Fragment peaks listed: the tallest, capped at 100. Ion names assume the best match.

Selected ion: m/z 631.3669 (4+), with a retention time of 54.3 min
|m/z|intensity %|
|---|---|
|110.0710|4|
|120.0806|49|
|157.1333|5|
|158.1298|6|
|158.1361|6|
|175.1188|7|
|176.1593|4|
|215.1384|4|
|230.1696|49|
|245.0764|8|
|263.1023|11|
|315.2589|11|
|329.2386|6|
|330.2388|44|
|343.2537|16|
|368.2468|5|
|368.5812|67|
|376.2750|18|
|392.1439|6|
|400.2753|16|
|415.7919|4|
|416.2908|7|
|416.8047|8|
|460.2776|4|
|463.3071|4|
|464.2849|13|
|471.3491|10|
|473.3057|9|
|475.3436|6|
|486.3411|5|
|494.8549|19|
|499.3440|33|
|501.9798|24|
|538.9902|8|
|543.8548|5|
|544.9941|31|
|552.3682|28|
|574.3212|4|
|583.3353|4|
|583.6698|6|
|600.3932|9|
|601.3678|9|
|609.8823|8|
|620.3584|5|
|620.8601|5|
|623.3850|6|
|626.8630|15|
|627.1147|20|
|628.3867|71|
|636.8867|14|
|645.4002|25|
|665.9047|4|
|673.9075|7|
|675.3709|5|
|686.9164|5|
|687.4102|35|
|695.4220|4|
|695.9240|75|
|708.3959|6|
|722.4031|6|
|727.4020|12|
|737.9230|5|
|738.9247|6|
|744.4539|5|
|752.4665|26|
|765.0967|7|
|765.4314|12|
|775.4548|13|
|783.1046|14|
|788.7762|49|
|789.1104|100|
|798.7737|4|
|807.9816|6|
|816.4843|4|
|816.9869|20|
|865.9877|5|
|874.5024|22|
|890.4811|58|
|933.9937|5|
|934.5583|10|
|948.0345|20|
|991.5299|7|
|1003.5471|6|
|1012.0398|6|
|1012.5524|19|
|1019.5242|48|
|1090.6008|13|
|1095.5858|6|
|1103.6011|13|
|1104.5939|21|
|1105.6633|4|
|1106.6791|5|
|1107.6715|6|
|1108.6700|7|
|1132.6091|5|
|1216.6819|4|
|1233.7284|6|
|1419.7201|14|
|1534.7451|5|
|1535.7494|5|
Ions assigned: y1 +K[TMT6plex] 376.2750, y2 +V 475.3436, y3^2+ +K[TMT6plex] 416.8047, y4^2+ +R 494.8549, y4^3+ 330.2388, y5^2+ +D 552.3682, y5^3+ 368.5812, y6^2+ +D 609.8823, y7^2+ +A 645.4002, y8^2+ +T 695.9240, y8^3+ 464.2849, y9^2+ +I 752.4665, y9^3+ 501.9798, y10^2+ +E 816.9869, y10^3+ 544.9941, y11^2+ +D 874.5024, y11^3+ 583.3353, y12^2+ +F 948.0345, y13^2+ +E 1012.5524, y13^3+ 675.3709, y14^3+ +V 708.3959, y15^2+ +G 1090.6008, y15^3+ 727.4020, b1 +[TMT6plex]-L 343.2537, b2 +G 400.2753, b3 +V 499.3440, b4 +E 628.3867, b5 +F 775.4548, b6 +D 890.4811, b7 +E 1019.5242, b8 +I 1132.6091, b11 +TAD 1419.7201, b12 +D 1534.7451, y4-NH3^2+ 486.3411, y5-NH3^2+ 543.8548, y6-NH3^2+ 601.3678, y7-NH3^2+ 636.8867, y8-H2O^2+ 686.9164, y8-NH3^2+ 687.4102, y10-H2O^2+ 807.9816, y11-NH3^2+ 865.9877, y13-H2O^2+ 1003.5471, a1 315.2589, a3 471.3491, a4 600.3932, a7 991.5299, precursor-H2O^4+ 626.8630, precursor-NH3^4+ 627.1147, internal-IT 215.1384, internal-DE 245.0764, internal-FD 263.1023, internal-EFD 392.1439, imm(F) 120.0806, tag ion 230.1696, y11^3+ isotope 583.6698, b12 isotope 1535.7494
Putative peptide: [TMT6plex]-LGVEFDEITADDRK[TMT6plex]VK[TMT6plex]
Confidence: 0.99
Modified residues: a TMT 6/10/11-plex tag on the N-terminus, a TMT 6/10/11-plex tag on K14 and a TMT 6/10/11-plex tag on K16
Chemical formula: C104[13C]12H191N24[15N]3O34
Calculated mass: 2521.4360 Da
Precursor error: +1.0 ppm
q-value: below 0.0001
Organism: Mus musculus
Measured neutral mass: 2521.438 Da
Order taken from the database: none

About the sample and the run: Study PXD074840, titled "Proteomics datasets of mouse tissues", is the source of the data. Sample organism: Mus musculus. Sample conditions: strain: C57BL/6N; sex: male and female mixed in TMT set. Cleavage enzyme: trypsin. The mass spectrometer used was Orbitrap Exploris 240, with HCD as the fragmentation method.